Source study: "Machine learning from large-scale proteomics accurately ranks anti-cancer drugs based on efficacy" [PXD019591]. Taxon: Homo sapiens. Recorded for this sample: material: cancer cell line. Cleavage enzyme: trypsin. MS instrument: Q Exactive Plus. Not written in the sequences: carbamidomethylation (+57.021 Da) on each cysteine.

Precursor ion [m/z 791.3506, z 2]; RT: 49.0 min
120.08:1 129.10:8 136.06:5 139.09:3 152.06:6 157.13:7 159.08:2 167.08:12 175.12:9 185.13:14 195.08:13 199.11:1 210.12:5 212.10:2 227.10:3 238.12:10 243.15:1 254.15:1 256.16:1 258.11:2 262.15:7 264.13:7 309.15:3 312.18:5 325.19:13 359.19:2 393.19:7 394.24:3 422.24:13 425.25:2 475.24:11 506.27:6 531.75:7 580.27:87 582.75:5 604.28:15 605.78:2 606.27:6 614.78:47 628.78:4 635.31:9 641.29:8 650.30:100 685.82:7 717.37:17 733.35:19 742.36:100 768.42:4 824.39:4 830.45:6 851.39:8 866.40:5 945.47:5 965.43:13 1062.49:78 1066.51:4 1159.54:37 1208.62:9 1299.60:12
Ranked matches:
1. IAAS[Phospho]PPNTDELMSR: high, 99%
Modified residues: phosphorylation on S4 | Elemental formula: C62H105N18O26PS | Monoisotopic mass: 1580.6906 Da | Intensity explained: 73% | Source protein: TGF-beta-activated kinase 1 and MAP3K7-binding protein 2 (TAB2, Q9NYJ8) | Protein positions: 369-382 | Taxon: Homo sapiens | Precursor neutral mass: 1580.687 Da | Residues the ladder does not order: I1-A2, T8-D9
Fragment ions:
y1: 175.12
y2: 262.15
y3: 393.19
y4: 506.27
y5: 635.31
y7: 851.39
y8: 965.43
y9: 1062.49
y9++: 531.75
y10: 1159.54
y10++: 580.27
b2: 185.13
b3: 256.16
y11-H3PO4++: 614.78
y12-H3PO4: 1299.60
y12-H3PO4++: 650.30
y13-H3PO4++: 685.82
b4-H3PO4: 325.19
b5-H3PO4: 422.24
a2: 157.13
precursor-H3PO4++: 742.36
int. PN: 212.10
int. PPN: 309.15